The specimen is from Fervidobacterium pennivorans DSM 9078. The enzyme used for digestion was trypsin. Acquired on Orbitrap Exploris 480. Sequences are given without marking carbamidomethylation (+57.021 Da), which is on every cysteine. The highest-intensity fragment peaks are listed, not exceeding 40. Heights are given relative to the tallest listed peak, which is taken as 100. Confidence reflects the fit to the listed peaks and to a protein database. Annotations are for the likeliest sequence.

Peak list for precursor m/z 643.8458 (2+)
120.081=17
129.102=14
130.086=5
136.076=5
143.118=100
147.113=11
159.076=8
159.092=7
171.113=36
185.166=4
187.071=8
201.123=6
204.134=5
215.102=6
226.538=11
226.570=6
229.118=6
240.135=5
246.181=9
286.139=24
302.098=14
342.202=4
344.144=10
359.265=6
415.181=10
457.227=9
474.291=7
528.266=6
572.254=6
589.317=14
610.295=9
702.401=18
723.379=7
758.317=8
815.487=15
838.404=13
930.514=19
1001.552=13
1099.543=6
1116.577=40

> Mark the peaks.
m/z 147.11: y1
m/z 246.18: y2
m/z 359.27: y3
m/z 474.29: y4
m/z 589.32: y5
m/z 702.40: y6
m/z 815.49: y7
m/z 930.51: y8
m/z 1001.55: y9
m/z 1116.58: y10
m/z 171.11: b2
m/z 286.14: b3
m/z 129.10: y1-H2O
m/z 130.09: y1-NH3
m/z 1099.54: y10-NH3
m/z 143.12: a2
m/z 159.08: internal-DA-CO
m/z 187.07: internal-DA
m/z 201.12: internal-DL-CO
m/z 215.10: internal-VD
m/z 229.12: internal-DL
m/z 302.10: internal-DAD
m/z 342.20: internal-DLI
m/z 344.14: internal-IDD
m/z 415.18: internal-DADL
m/z 457.23: internal-DLID

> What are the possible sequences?
AVDADLIDDIVK
Conf.: almost certain, 99%